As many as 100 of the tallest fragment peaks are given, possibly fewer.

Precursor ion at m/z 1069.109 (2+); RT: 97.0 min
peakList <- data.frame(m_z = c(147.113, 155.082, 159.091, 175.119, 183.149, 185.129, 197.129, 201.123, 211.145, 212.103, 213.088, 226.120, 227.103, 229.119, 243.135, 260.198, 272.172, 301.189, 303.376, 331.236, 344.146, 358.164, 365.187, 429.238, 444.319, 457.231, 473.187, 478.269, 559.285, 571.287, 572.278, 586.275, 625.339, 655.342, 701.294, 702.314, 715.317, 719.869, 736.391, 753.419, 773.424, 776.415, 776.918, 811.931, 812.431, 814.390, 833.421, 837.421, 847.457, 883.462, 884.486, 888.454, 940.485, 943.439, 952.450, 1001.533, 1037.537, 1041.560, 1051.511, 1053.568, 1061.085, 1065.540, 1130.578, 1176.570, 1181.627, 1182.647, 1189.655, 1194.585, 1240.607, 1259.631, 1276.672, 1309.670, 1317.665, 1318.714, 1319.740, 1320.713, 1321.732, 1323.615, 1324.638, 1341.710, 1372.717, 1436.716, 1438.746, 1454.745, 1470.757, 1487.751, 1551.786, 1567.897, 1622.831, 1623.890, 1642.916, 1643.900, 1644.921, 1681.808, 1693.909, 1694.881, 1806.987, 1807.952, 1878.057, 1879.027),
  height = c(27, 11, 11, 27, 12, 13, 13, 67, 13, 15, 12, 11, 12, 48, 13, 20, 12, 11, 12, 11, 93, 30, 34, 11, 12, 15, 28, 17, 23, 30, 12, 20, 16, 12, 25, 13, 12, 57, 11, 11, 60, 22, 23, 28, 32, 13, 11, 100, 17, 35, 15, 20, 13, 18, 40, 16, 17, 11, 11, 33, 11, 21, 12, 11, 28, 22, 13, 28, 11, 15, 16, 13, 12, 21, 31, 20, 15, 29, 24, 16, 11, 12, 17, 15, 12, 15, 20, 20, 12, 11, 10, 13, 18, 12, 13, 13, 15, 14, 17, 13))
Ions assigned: y1+ +K = 147.113, y2+ +L = 260.198, y3+ +A = 331.236, y4+ +L = 444.319, b4+ = 571.287, b6+ +QL = 812.431, b7+ +A = 883.462, b8+ +G = 940.485, b9+ +L = 1053.568, b10+ +Q = 1181.627, b11+ +Q = 1309.670, b11++ = 655.342, b12+ +E = 1438.746, b12++ = 719.869, b13+ +L = 1551.786, b13++ = 776.415, b14+ +A = 1622.831, b14++ = 811.931, b15+ +A = 1693.909, b15++ = 847.457, b16+ +L = 1806.987, b13++ M+1 = 776.918
Peptide call: RLE(cam)DQLAGLQQELAALALK
Reliability: 40%
Alternatives: RLED(cam)QLAGLQQELAALALK, probability 25%
Localization is not certain.
Measured neutral mass: 2136.203 Da

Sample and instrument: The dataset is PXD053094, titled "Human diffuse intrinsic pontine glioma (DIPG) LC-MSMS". The sample derives from Homo sapiens. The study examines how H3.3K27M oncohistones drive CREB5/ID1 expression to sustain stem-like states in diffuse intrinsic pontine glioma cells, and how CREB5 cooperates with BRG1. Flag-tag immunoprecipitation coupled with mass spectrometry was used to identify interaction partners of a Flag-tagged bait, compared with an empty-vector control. Experimental condition: material: anti-Flag immunoprecipitate from whole-cell lysate; extract: Flag affinity pull-down, SDS-PAGE gel bands. Proteins were digested with trypsin. Precursors were fragmented using HCD; instrument: Q Exactive HF.